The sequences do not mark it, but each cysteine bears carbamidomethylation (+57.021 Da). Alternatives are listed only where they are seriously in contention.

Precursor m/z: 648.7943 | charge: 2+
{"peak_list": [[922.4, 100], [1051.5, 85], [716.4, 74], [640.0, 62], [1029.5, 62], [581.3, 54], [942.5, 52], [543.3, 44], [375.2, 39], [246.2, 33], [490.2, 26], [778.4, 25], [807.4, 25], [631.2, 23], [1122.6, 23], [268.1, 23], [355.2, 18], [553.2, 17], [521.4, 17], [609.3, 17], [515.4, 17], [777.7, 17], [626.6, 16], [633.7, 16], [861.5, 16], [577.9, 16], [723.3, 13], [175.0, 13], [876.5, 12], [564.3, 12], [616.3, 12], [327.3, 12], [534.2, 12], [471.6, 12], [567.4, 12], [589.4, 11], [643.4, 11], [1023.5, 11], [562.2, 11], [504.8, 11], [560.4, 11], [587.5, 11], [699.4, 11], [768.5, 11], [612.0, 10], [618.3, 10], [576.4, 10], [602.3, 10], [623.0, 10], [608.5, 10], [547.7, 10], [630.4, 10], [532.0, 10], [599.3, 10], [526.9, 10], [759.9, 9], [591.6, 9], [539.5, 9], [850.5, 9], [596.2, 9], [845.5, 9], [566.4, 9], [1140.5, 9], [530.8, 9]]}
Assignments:
175.0 → y1 +R
246.2 → y2 +A
375.2 → y3 +E
490.2 → y4 +D
716.4 → y6 +PE
845.5 → y7 +E
942.5 → y8 +P
1029.5 → y9 +S
515.4 → y9²⁺
268.1 → b2 +(pyro)-QR
355.2 → b3 +S
581.3 → b5 +PE
807.4 → b7 +PE
922.4 → b8 +D
1051.5 → b9 +E
1122.6 → b10 +A
602.3 → y5-NH3
564.3 → b5-NH3
327.3 → a3
1023.5 → a9
640.0 → prec-H2O²⁺
Assignment: (pyro)-QRSPEPEDEAR
Confidence: 0.99
PTMs: cyclisation to pyroglutamate on the N-terminus | Chemical formula: C52H81N17O22 | Calculated monoisotopic mass: 1295.5742 Da | Mass error: -0.1 ppm | Bonds covered: 8 of 10 | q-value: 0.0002 | Observed mass: 1295.574 Da | Residues the ladder does not order: Q1-R2, P6-E7

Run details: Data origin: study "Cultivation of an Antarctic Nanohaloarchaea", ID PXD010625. The sample: run type: fraction series; organism: Candidatus Nanohaloarchaeum antarcticus with Halorubrum lacusprofundi (enrichment co-culture); material: cells (whole cell protein extract); extract: SDS-PAGE gel slice, in-gel trypsin digest; fraction: gel slice 95-175 kDa. The protein sample was treated with trypsin for digestion. MS/MS acquired on Orbitrap Fusion Lumos. MS2 resolution: low (0.5 m/z tolerance).